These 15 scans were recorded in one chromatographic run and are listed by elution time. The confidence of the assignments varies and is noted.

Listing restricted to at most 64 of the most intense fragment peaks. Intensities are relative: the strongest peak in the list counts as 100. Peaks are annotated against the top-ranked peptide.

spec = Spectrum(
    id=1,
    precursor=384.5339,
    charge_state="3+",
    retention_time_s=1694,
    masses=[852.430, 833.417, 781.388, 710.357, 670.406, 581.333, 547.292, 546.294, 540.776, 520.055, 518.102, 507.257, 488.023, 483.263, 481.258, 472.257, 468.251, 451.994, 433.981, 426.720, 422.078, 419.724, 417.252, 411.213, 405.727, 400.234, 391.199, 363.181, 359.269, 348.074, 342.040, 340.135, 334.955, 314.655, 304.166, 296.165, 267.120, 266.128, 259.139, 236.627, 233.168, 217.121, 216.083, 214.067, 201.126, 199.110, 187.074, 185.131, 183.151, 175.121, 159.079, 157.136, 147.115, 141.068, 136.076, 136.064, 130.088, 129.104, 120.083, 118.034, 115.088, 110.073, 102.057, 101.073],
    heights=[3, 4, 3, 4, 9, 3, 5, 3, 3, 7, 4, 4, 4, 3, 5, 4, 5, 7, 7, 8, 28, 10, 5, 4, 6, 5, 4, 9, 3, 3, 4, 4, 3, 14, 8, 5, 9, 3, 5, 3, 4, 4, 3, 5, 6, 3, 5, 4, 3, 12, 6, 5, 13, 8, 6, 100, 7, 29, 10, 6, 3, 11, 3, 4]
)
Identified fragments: -
Possible sequences: not identified

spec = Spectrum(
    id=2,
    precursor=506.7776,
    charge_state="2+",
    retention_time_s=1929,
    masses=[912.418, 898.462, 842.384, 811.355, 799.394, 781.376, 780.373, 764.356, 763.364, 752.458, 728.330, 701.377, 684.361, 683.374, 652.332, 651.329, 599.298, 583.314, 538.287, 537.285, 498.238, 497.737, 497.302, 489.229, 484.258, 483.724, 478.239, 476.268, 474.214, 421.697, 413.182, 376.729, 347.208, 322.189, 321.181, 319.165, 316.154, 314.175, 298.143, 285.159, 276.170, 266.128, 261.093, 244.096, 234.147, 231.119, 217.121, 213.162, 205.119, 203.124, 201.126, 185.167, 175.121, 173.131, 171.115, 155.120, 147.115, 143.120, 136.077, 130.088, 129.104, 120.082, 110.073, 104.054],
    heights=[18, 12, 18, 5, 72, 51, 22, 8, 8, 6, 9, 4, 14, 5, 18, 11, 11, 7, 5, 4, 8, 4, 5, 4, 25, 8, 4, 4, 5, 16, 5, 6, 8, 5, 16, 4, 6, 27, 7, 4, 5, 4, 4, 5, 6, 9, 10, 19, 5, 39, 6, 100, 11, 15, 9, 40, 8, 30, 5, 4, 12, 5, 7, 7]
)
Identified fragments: -
Possible sequences: no confident match

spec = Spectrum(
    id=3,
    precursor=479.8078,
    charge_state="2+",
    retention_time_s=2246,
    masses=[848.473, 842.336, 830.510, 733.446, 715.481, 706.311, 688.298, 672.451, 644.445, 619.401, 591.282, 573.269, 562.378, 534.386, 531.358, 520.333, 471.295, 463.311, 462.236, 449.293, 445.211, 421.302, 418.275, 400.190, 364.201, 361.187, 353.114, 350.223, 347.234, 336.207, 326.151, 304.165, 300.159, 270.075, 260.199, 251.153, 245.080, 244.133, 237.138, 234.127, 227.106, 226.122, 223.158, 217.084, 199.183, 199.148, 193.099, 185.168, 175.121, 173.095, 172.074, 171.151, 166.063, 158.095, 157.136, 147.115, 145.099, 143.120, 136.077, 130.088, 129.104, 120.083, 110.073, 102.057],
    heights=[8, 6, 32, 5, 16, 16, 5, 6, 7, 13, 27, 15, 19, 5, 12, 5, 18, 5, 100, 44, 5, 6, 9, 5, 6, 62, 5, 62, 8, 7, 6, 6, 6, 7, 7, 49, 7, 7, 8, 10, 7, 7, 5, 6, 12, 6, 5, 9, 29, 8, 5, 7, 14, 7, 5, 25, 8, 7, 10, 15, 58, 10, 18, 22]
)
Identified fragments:
- y1, 147.12
- y2, 260.20
- y6, 715.48
- y7, 830.51
- b2, 244.13
- y1-18, 129.10
- y1-17, 130.09
- b2-18, 226.12
- b2-17, 227.11
- parent-17^2, 471.30
Possible sequences:
1. KDLIQTIK 65%
2. KDLDIVKK 10%
Another sequence also explains some of the peaks.
Another precursor seems to contribute: IHVVLGNDETGER, 3+, precursor 480.25. Ions: y1 175.12, b2 251.15, y2 304.17, b3 350.22, y3 361.19, b4 449.29, y4 462.24, b5 562.38, y5 591.28, b6 619.40, y6 706.31, b7 733.45, b8 848.47

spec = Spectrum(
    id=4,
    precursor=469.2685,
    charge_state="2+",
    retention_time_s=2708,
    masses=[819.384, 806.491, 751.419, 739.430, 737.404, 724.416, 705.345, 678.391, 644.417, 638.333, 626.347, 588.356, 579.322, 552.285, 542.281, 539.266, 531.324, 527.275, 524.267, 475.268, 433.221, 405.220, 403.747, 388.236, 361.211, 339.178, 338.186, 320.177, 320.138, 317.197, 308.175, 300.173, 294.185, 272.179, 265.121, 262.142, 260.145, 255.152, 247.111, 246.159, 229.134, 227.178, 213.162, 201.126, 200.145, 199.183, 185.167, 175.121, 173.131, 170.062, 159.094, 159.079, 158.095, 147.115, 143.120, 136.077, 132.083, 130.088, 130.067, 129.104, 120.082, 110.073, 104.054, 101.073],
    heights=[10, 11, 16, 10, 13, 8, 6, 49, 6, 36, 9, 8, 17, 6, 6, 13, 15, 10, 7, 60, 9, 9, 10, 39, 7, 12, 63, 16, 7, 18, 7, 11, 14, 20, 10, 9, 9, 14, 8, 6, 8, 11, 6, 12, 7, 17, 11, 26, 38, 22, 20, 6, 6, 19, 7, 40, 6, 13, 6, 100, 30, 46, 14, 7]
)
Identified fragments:
- y1, 147.12
- y2, 294.19
- y5, 579.32
- y6, 678.39
- y7, 806.49
- y7^2, 403.75
- b2, 260.15
- y1-18, 129.10
- y1-17, 130.09
- b6-18, 626.35
- imm. M, 104.05
- imm. F, 120.08
Possible sequences:
1. MKVGDLFK 80%
Another precursor seems to contribute: GIHSFYNLSAAAR, 3+, precursor 469.58. Ions: y1 175.12, y2 246.16, b3 308.18, y3 317.20, y4 388.24, y5 475.27, b5 542.28, y6 588.36, b6 705.35, b7 819.38

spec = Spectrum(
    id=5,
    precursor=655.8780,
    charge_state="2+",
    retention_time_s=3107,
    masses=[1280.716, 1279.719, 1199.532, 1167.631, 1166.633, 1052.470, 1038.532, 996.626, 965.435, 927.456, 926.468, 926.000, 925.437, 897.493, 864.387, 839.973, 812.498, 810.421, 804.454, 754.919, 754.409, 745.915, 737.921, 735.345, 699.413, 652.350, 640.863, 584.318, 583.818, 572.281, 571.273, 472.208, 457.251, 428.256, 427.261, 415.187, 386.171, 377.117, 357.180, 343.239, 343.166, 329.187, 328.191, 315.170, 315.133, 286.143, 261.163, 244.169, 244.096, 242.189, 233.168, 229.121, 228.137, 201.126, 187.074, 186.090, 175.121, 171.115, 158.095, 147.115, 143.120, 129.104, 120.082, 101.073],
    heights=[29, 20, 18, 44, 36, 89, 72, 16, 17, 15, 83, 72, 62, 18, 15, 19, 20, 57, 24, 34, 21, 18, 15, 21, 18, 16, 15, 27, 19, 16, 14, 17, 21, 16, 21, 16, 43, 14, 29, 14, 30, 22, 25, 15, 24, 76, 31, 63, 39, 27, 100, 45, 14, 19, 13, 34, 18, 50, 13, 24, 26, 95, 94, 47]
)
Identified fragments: -
Possible sequences: unidentified

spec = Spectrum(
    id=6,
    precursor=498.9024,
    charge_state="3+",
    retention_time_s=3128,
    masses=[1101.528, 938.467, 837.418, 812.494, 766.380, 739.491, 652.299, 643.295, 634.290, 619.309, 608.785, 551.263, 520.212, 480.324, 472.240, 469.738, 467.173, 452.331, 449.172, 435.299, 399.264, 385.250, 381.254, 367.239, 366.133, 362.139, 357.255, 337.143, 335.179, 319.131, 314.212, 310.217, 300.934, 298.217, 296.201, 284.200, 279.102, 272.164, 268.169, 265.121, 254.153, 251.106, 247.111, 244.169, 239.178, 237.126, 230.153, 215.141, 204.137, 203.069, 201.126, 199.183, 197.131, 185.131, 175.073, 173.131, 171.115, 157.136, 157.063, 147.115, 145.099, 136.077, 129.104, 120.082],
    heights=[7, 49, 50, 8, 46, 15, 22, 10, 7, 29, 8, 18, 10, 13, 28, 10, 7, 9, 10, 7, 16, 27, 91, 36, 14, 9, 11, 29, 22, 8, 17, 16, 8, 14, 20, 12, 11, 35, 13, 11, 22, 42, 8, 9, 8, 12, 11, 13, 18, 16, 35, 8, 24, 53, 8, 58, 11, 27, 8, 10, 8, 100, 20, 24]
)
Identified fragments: -
Possible sequences: unknown

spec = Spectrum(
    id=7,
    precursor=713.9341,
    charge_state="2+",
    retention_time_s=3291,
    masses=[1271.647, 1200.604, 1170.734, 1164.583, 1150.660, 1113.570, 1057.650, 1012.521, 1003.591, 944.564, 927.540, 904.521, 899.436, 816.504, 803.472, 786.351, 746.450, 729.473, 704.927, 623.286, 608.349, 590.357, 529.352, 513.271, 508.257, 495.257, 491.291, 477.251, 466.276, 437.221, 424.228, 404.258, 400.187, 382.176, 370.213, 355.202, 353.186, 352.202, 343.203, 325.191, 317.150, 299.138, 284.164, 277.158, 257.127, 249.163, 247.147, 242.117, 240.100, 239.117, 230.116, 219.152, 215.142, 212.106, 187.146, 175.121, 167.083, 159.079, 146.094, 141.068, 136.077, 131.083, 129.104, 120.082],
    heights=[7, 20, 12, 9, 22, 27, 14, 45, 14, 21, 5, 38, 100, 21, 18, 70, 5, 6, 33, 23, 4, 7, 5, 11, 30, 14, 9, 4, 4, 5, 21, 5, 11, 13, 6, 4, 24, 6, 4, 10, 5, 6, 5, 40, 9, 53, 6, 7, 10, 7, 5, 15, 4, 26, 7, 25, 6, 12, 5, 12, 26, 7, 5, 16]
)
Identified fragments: -
Possible sequences: unassigned

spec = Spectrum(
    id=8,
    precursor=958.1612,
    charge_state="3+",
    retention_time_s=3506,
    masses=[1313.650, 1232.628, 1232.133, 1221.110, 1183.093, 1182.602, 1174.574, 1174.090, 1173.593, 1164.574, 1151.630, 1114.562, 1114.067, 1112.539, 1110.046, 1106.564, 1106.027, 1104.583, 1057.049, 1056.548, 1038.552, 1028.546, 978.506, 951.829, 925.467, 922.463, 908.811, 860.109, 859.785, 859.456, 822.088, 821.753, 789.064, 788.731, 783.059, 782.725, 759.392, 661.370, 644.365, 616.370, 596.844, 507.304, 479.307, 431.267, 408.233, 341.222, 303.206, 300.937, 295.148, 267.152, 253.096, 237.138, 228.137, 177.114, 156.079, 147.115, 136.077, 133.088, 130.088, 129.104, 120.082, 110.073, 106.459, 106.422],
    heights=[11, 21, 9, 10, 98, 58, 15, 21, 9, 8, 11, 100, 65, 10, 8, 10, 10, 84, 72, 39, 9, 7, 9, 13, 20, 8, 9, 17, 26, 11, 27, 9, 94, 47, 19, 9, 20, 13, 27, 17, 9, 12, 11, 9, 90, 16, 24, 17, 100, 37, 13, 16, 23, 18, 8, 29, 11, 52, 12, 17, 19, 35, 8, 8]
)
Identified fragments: -
Possible sequences: unknown

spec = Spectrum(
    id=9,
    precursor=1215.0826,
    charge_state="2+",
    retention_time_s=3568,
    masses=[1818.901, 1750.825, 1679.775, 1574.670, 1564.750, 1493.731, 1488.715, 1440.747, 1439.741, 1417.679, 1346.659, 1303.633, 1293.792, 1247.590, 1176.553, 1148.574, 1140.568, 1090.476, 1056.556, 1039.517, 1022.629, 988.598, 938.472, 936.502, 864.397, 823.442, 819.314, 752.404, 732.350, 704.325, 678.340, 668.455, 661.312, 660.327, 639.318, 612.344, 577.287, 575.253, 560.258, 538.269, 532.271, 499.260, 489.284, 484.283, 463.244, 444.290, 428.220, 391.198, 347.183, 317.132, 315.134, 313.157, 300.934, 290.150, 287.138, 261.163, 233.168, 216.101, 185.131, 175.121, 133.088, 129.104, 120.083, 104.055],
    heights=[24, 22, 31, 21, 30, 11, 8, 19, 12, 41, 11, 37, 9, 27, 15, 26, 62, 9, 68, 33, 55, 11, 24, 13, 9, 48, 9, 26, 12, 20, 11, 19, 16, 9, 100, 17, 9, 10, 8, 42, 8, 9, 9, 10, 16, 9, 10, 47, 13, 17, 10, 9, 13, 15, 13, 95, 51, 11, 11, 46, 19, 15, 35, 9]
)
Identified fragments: -
Possible sequences: no reliable match

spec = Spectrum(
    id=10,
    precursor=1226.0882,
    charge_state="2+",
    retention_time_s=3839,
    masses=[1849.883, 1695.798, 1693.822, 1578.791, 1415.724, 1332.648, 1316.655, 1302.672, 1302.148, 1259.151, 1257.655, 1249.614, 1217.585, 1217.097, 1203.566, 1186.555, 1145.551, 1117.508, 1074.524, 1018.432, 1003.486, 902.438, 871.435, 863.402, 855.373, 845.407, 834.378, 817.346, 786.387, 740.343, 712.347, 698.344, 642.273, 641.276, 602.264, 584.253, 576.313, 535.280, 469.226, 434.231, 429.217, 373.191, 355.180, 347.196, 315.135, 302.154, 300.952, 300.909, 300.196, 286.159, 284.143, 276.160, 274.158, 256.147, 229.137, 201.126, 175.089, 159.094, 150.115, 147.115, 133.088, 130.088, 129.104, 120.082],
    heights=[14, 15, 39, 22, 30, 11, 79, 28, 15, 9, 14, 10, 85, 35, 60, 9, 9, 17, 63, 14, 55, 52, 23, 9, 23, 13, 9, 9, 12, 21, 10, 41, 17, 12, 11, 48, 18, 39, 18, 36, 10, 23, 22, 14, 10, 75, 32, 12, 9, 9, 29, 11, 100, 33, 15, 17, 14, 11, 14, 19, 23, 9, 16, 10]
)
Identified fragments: -
Possible sequences: unidentified

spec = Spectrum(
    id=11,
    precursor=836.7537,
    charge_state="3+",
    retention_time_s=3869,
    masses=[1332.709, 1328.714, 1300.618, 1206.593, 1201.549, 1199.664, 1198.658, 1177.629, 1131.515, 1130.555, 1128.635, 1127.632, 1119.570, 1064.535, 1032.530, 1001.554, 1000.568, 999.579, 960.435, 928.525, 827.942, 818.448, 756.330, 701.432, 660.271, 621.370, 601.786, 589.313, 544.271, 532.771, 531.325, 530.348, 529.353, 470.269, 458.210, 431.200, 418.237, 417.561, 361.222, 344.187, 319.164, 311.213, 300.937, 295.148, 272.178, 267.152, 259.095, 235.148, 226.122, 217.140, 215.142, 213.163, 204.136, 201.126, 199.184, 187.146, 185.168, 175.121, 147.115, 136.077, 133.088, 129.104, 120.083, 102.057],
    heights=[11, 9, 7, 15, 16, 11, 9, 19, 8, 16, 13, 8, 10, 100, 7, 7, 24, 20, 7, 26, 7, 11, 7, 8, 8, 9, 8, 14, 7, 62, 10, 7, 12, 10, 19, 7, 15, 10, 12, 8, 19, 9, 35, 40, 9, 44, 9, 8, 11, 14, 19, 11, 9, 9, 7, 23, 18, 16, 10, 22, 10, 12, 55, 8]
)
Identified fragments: -
Possible sequences: unknown

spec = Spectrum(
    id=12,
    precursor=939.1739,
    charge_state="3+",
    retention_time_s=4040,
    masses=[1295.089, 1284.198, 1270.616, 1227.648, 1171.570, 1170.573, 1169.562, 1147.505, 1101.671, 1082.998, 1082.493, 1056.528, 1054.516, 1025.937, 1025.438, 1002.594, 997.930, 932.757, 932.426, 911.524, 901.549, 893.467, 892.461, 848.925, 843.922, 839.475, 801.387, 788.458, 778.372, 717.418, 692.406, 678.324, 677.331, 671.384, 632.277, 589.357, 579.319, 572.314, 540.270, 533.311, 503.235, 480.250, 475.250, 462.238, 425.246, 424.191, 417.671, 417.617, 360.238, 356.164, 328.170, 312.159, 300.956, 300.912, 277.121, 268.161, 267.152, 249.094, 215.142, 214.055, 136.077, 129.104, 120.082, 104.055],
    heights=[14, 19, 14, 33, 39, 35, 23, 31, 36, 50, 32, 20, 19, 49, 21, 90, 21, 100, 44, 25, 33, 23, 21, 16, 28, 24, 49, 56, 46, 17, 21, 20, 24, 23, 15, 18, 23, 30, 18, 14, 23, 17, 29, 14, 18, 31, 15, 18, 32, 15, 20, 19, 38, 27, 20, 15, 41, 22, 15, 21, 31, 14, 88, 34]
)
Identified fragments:
- y5, 589.36
- y6, 717.42
- y7, 788.46
- y8, 901.55
- y9, 1002.59
- y10, 1101.67
- y25^2, 1284.20
- b2, 249.09
- b11, 1056.53
- b16^2, 801.39
- y1-18, 129.10
- b17-18^2, 848.93
- imm. M, 104.06
Possible sequences:
1. TM(ox)GSGITIAHATTLDDLVTIAQSELLK 90%
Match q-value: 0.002

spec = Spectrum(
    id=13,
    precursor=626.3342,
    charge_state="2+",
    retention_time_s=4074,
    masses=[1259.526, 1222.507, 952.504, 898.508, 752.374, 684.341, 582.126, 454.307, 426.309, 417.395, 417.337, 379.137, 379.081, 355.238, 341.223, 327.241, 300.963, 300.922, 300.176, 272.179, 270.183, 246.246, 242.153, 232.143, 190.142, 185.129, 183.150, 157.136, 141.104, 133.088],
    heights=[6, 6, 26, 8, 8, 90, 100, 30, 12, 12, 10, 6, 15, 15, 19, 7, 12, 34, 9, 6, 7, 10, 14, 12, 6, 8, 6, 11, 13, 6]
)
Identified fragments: -
Possible sequences: no reliable match

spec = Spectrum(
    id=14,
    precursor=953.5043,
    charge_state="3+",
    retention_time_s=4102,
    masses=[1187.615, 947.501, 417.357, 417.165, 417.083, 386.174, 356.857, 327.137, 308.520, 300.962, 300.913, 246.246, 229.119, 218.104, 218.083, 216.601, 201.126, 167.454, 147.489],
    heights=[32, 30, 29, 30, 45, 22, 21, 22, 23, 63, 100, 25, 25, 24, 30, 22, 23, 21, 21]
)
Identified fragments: -
Possible sequences: no confident match

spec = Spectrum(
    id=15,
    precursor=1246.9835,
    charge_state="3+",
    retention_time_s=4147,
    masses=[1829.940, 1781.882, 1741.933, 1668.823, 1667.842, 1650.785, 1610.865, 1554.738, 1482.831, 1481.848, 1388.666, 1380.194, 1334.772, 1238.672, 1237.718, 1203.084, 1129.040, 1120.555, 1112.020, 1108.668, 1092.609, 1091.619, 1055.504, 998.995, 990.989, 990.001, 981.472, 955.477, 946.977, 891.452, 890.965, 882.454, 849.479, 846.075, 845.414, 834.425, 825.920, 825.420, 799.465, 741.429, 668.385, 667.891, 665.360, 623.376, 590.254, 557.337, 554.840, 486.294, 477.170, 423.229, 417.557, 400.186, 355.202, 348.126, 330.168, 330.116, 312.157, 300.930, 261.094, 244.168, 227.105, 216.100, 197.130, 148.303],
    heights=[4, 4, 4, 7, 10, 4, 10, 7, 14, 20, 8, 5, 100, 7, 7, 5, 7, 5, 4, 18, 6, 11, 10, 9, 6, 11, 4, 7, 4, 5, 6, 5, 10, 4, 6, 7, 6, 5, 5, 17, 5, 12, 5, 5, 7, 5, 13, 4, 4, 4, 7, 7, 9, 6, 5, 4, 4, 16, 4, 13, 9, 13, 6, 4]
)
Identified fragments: -
Possible sequences: no reliable match

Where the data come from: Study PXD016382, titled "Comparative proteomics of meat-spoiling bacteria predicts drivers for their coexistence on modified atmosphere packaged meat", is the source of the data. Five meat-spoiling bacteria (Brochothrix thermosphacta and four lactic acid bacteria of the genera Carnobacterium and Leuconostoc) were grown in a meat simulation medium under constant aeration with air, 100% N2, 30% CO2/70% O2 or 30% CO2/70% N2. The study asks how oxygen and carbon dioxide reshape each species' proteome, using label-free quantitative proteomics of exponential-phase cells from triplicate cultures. Conditions of this sample: material: bacterial cells; medium: meat simulation medium; time: exponential growth phase. The digest was prepared with trypsin. The instrument was Q Exactive HF-X, and the fragmentation method was HCD.